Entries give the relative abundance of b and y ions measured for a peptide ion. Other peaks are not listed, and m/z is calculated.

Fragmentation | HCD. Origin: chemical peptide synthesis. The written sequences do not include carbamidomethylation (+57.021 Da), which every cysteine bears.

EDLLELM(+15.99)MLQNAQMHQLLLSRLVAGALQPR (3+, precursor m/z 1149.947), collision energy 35
175.119 36 y1
245.077 62 b2
272.172 13 y2
358.161 100 b3
471.245 17 b4
584.352 14 y5
600.288 46 b5
697.436 14 y13++
712.410 17 y7
713.372 25 b6
860.407 19 b7
886.536 22 y16++
952.057 13 y17++
1016.086 22 y18++
1051.604 29 y19++
1108.626 61 y20++
1172.655 50 y21++
1229.197 39 y22++
1294.717 35 y23++
1368.235 22 y24++
1368.716 43 b23++

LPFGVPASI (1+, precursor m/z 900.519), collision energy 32
132.102 1 y1
211.144 18 b2
219.134 18 y2
290.171 7 y3
358.213 9 b3
387.224 100 y4
415.234 83 b4
514.302 51 b5
543.314 1 y6
611.355 2 b6
682.392 3 b7
690.382 1 y7
769.424 1 b8
787.435 5 y8

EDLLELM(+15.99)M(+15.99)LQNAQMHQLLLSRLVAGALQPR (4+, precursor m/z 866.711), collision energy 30
175.119 12 y1
245.077 58 b2
272.172 6 y2
358.161 100 b3
471.245 22 b4
584.352 8 y5
591.360 8 y16+++
600.288 27 b5
635.040 8 y17+++
640.893 11 y12++
641.373 12 y6
697.436 13 y13++
701.405 13 y19+++
712.410 14 y7
713.372 11 b6
739.420 26 y20+++
782.106 21 y21+++
818.007 12 y15++
819.801 24 y22+++
860.407 7 b7
868.812 38 y23+++
886.536 20 y16++
917.824 45 y24+++
918.145 100 b23+++
952.057 13 y17++
955.519 53 y25+++
998.533 39 y26+++
1016.086 19 y18++
1036.228 8 y27+++
1108.626 29 y20++
1172.655 21 y21++

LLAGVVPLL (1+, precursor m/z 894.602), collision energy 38
132.102 2 y1
227.175 100 b2
245.186 50 y2
298.213 23 b3
342.239 79 y3
355.234 58 b4
441.307 9 y4
454.302 20 b5
553.371 1 b6
650.424 1 b7

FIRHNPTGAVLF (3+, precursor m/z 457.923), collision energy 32
166.086 91 y1
279.170 8 y2
334.685 12 b5++
383.211 6 b6++
417.261 4 b3
433.735 13 b7++
462.246 78 b8++
497.764 100 b9++
547.299 13 b10++
554.320 6 b4
668.363 25 b5
994.522 23 b9
1093.590 7 b10

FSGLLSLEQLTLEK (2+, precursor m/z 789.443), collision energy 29
147.113 29 y1
235.108 23 b2
276.155 8 y2
292.129 49 b3
389.239 16 y3
405.213 43 b4
490.287 47 y4
518.297 18 b5
603.371 14 y5
672.393 17 y12++
731.430 11 y6
860.472 41 y7
973.556 31 y8
1060.589 100 y9
1173.672 51 y10
1343.778 12 y12